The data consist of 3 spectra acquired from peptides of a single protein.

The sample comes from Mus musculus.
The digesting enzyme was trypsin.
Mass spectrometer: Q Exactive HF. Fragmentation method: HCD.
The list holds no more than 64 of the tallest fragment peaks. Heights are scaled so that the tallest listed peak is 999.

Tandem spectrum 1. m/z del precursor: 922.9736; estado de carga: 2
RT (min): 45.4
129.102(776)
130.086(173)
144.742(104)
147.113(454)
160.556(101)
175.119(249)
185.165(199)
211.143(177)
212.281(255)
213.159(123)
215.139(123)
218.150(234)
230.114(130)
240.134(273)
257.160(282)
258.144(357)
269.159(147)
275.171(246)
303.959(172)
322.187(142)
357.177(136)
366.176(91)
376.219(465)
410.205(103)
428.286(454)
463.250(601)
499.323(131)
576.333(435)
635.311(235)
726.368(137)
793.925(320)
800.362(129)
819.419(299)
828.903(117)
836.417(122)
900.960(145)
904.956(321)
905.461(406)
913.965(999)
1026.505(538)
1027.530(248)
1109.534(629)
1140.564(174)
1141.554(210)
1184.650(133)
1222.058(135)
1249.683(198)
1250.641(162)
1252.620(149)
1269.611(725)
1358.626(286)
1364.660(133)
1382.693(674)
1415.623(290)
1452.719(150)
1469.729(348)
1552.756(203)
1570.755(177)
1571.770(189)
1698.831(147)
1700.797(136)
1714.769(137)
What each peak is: 147.113 = y1, 275.171 = y2, 376.219 = y3, 463.250 = y4, 576.333 = y5, 819.419 = y7, 793.925 = y13^2+, 800.362 = b6, 1026.505 = b8, 1140.564 = b9, 1269.611 = b10, 635.311 = b10^2+, 1382.693 = b11, 1469.729 = b12, 1570.755 = b13, 1698.831 = b14, 129.102 = y1-H2O, 130.086 = y1-NH3, 257.160 = y2-H2O, 258.144 = y2-NH3, 1184.650 = y10-NH3, 1364.660 = b11-H2O, 726.368 = b12-H2O^2+, 1552.756 = b13-H2O, 913.965 = parent-H2O^2+, 230.114 = internal-TQ, 357.177 = internal-INE, 1571.770 = b13 M+1
Possible identities:
* EEEQQRLINELSTQK [very high]

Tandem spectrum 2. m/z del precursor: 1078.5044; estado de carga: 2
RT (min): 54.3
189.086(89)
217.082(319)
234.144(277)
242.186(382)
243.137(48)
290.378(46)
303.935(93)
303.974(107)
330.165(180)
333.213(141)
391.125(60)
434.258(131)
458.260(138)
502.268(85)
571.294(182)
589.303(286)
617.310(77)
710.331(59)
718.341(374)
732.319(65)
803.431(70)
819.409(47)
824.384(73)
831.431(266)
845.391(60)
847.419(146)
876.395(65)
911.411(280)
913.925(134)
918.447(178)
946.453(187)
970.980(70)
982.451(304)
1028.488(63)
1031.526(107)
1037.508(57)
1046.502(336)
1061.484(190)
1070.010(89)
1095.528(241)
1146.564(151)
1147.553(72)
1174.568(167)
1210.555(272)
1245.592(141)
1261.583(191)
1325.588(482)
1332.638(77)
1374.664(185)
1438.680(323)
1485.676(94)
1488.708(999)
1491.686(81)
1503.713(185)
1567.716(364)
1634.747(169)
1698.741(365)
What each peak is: 234.144 = y2, 333.213 = y3, 434.258 = y4, 710.331 = y6, 824.384 = y7, 911.411 = y8, 982.451 = y9, 1095.528 = y10, 1210.555 = y11, 1325.588 = y12, 1438.680 = y13, 1567.716 = y14, 1698.741 = y15, 913.925 = y16^2+, 217.082 = b2, 330.165 = b3, 458.260 = b4, 589.303 = b5, 718.341 = b6, 831.431 = b7, 946.453 = b8, 1061.484 = b9, 1174.568 = b10, 1245.592 = b11, 1332.638 = b12, 847.419 = y8-CH4SO, 918.447 = y9-CH4SO, 1261.583 = y12-CH4SO, 1374.664 = y13-CH4SO, 1503.713 = y14-CH4SO, 1634.747 = y15-CH4SO, 571.294 = b5-H2O, 189.086 = a2, 803.431 = a7, 1146.564 = a10, 1046.502 = parent-CH4SO^2+, 1070.010 = parent-NH3^2+, 242.186 = internal-LK, 391.125 = internal-NM(+15.99)E, 502.268 = internal-ELKM
Possible identities:
* SELKMEIDDLASNM(+15.99)ETVSK [very high]

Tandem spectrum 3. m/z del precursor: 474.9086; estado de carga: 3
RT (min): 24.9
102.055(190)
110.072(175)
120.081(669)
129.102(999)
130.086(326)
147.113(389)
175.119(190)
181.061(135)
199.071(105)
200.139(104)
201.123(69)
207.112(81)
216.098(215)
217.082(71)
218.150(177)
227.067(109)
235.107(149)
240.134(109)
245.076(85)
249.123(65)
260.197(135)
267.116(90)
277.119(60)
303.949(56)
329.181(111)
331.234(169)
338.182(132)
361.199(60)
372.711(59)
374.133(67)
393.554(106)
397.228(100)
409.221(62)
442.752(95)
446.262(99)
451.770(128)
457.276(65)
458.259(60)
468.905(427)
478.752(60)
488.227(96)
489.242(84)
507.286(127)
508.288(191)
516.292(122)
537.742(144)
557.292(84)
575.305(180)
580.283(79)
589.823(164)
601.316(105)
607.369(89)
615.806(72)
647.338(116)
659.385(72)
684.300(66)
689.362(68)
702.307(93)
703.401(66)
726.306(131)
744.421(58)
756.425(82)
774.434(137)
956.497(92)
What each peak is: 147.113 = y1, 218.150 = y2, 331.234 = y3, 446.262 = y4, 575.305 = y5, 703.401 = y6, 774.434 = y7, 451.770 = y8^2+, 516.292 = y9^2+, 589.823 = y10^2+, 393.554 = y10^3+, 647.338 = y11^2+, 245.076 = b2, 129.102 = y1-H2O, 130.086 = y1-NH3, 200.139 = y2-H2O, 201.123 = y2-NH3, 557.292 = y5-H2O, 756.425 = y7-H2O, 507.286 = y9-H2O^2+, 227.067 = b2-H2O, 374.133 = b3-H2O, 702.307 = b6-H2O, 537.742 = b9-H2O^2+, 102.055 = a1, 217.082 = a2, 468.905 = parent-H2O^3+, 249.123 = internal-FE-CO, 277.119 = internal-FE, 329.181 = internal-EKA, 457.276 = internal-EKAK, 120.081 = immonium F
Possible identities:
* EDFEKAKEDLAK [very high]

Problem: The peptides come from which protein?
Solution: Myosin-4 (Myh4, Q5SX39).